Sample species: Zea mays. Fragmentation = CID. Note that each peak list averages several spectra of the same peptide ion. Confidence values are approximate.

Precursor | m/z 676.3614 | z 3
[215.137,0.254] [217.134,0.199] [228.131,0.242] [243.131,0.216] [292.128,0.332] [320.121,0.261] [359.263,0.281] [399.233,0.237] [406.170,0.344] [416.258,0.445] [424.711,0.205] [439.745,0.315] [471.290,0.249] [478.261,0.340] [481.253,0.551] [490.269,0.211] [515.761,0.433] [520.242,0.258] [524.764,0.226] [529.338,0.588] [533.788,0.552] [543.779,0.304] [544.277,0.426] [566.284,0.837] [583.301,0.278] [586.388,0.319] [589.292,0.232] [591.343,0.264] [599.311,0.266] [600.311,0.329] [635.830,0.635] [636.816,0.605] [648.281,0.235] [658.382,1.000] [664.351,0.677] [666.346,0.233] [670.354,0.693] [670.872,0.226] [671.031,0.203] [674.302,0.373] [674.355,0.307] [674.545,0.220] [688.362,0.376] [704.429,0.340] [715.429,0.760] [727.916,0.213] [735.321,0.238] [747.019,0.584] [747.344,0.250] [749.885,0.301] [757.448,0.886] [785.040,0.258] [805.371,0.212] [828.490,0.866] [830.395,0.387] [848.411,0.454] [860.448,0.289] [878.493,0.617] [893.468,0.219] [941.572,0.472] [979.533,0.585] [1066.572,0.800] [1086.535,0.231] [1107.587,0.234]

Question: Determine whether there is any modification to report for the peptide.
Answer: Negative.

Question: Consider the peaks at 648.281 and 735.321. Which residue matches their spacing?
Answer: The step is 87.040; serine (S) has residue mass 87.032 and matches it.

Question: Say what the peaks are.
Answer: 359.26 y3 | 586.39 y5 | 715.43 y6 | 878.49 y7 | 439.75 y7^2+ | 979.53 y8 | 490.27 y8^2+ | 1066.57 y9 | 533.79 y9^2+ | 292.13 b2 | 406.17 b3 | 648.28 b5 | 735.32 b6 | 848.41 b7 | 830.40 b7-18 | 670.35 precursor-18^3+ | 520.24 int YENI

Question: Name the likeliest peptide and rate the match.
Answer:
- YQNIESLLSTYENIIVK [very strong, 99%]

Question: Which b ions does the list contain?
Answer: b2, b3, b5, b6 and b7.

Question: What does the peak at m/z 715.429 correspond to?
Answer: m/z 715.429: y6, the last 6 residues (ENIIVK), charge 1+.

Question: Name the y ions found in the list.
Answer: y3, y5, y6, y7, y8 and y9.

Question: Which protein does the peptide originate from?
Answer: Adenylate kinase, chloroplastic (ADK1, P43188), residues 174 to 190.